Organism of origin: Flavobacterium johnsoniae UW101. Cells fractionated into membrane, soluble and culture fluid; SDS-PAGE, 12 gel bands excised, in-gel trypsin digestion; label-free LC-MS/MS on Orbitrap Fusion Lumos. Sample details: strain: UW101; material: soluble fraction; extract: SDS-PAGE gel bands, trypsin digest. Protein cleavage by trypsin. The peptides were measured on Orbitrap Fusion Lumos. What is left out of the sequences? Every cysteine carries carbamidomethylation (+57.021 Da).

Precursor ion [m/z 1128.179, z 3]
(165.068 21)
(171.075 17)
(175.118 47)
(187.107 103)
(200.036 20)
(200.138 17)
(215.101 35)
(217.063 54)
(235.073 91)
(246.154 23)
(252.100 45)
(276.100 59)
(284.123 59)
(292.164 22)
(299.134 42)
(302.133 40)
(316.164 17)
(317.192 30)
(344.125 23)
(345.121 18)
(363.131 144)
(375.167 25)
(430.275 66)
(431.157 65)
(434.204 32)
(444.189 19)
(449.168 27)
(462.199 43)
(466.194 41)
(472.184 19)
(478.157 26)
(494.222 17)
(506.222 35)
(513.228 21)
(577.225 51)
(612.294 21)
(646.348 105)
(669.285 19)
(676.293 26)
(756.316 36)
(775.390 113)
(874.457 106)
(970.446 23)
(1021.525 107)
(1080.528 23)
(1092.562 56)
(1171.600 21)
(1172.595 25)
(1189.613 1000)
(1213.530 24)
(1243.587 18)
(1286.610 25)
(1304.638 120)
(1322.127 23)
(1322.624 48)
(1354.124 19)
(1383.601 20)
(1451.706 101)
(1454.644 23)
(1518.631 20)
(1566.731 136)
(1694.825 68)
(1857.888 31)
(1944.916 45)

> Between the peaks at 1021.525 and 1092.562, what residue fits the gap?
Gap: 71.037 | Match: alanine (A) | Residue mass: 71.037

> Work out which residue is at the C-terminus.
It is arginine (R).

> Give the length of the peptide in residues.
Peptide length = 31 residues.

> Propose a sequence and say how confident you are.
DVSM[+15.9949]QVASM[+15.9949]GADTLSYKDFDPAFVESELAAR [very high]

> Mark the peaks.
ion	m/z
y1	175.118
a2	187.107
b2	215.101
internal SM[+15.9949]-H2O	217.063
internal SM[+15.9949]	235.073
y2	246.154
internal M[+15.9949]Q	276.100
b3-H2O	284.123
internal YK	292.164
b3	302.133
internal PAF	316.164
y3	317.192
internal SM[+15.9949]Q-H2O	345.121
internal SM[+15.9949]Q	363.131
internal M[+15.9949]QV	375.167
y4	430.275
b4-H2O	431.157
b4	449.168
internal VSM[+15.9949]Q	462.199
internal SYKD	494.222
internal KDFD	506.222
b5-CH4SO	513.228
b5	577.225
b6-CH4SO	612.294
y6	646.348
b6	676.293
y7	775.390
y8	874.457
y9	1021.525
y10	1092.562
y11-H2O	1171.600
y11-NH3	1172.595
y11	1189.613
y12	1304.638
y25-CH4SO++	1322.127
y25-CH4SO++ iso1	1322.624
y25++	1354.124
y13	1451.706
y14	1566.731
y15	1694.825
y16	1857.888
y17	1944.916

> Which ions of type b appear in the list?
b2, b3, b4, b5 and b6.

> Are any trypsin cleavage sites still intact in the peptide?
Cleavage was missed after K17, for a total of 1.

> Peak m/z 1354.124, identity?
m/z 1354.124 corresponds to y25++, i.e. the last 25 residues (ASMGADTLSYKDFDPAFVESELAAR), charge 2+.